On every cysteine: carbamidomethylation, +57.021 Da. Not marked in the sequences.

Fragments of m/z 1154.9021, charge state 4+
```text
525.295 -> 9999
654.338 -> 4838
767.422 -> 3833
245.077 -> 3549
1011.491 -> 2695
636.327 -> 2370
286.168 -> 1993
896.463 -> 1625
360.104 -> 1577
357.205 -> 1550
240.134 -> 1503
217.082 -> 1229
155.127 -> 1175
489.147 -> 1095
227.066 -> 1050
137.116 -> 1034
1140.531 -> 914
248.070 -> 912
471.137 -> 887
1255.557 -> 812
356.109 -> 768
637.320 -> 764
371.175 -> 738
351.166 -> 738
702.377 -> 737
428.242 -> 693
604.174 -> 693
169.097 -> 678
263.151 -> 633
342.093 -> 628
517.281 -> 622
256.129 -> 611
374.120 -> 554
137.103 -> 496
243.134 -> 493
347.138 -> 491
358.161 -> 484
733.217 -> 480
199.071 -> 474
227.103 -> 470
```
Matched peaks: no ion series assigned
Peptide call: none found
Neutral mass: 4615.579 Da

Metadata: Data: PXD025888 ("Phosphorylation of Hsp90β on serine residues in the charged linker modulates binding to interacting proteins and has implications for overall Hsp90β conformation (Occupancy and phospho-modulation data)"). Taxon: Homo sapiens. Acquired on Orbitrap Fusion.